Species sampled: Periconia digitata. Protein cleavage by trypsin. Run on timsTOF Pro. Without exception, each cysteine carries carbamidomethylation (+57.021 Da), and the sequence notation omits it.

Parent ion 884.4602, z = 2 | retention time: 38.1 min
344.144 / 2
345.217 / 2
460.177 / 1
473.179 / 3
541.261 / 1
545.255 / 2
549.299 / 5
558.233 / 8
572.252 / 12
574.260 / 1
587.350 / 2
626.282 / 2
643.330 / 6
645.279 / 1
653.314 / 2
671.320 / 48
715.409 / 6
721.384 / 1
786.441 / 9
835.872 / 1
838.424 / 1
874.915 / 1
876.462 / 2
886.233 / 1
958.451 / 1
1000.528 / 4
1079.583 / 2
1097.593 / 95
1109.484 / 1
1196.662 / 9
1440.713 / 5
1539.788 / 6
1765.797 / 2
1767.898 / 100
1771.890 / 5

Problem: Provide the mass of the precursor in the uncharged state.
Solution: By the relation M = (m/z − 1.00728) × 2, M is 1766.906 Da.

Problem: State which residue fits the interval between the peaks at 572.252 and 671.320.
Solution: Measured gap 99.068 versus residue mass 99.068: a match to valine (V).

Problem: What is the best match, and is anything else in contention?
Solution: IDVDEVPDVAQELGIR (near certain, 99%)

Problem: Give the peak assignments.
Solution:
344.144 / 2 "internal VDE"
345.217 / 2 "y3"
460.177 / 1 "n/a"
473.179 / 3 "n/a"
541.261 / 1 "n/a"
545.255 / 2 "n/a"
549.299 / 5 "y10++"
558.233 / 8 "n/a"
572.252 / 12 "b5"
574.260 / 1 "n/a"
587.350 / 2 "y5"
626.282 / 2 "n/a"
643.330 / 6 "a6"
645.279 / 1 "n/a"
653.314 / 2 "b6-H2O"
671.320 / 48 "b6"
715.409 / 6 "y6"
721.384 / 1 "n/a"
786.441 / 9 "y7"
835.872 / 1 "n/a"
838.424 / 1 "n/a"
874.915 / 1 "n/a"
876.462 / 2 "n/a"
886.233 / 1 "n/a"
958.451 / 1 "n/a"
1000.528 / 4 "y9"
1079.583 / 2 "y10-H2O"
1097.593 / 95 "y10"
1109.484 / 1 "n/a"
1196.662 / 9 "y11"
1440.713 / 5 "y13"
1539.788 / 6 "y14"
1765.797 / 2 "n/a"
1767.898 / 100 "parent"
1771.890 / 5 "n/a"

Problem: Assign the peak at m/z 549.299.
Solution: That's y10++ at m/z 549.299, in other words the last 10 residues (PDVAQELGIR), charge 2+.

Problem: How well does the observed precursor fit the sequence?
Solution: Calculated m/z: 884.4598; error: +0.5 ppm.

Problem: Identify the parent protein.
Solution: Thioredoxin domain-containing protein (PDIGIT_LOCUS15277, A0A9W4UV69), residues 122 to 137.